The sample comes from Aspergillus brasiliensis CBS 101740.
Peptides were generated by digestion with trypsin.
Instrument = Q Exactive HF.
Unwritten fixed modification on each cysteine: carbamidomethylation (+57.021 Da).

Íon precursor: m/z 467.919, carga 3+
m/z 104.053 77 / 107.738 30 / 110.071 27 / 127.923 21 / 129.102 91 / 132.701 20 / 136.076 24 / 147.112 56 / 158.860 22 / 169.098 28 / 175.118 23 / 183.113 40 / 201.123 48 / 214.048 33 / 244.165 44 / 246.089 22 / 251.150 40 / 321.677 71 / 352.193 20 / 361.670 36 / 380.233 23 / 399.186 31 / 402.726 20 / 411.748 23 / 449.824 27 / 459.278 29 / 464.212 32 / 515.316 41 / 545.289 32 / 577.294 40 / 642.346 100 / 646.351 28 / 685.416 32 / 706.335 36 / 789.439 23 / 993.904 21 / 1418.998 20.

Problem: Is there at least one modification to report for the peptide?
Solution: No reportable modification.

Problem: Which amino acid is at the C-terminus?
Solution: The residue is lysine (K).

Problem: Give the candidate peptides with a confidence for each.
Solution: KVVSTMNPAETPK [0.99]

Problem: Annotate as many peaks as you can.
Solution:
642.346	y(6)+
129.102	y(1)-H2O+
104.053	imm M
321.677	y(6)++
147.112	y(1)+
244.165	y(2)+
515.316	b(5)+
545.289	y(5)+
399.186	internal PAET
646.351	b(6)+

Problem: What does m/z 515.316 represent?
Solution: You are looking at b(5)+ at m/z 515.316, which corresponds to the first 5 residues (KVVST), charge 1+.

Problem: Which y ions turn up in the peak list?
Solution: y1, y2, y5 and y6.

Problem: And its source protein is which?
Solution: Cholesterol oxidase (ASPBRDRAFT_204420, A0A1L9URA2), residues 1038 to 1050.

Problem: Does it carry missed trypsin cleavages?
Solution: 1, C-terminal to K1.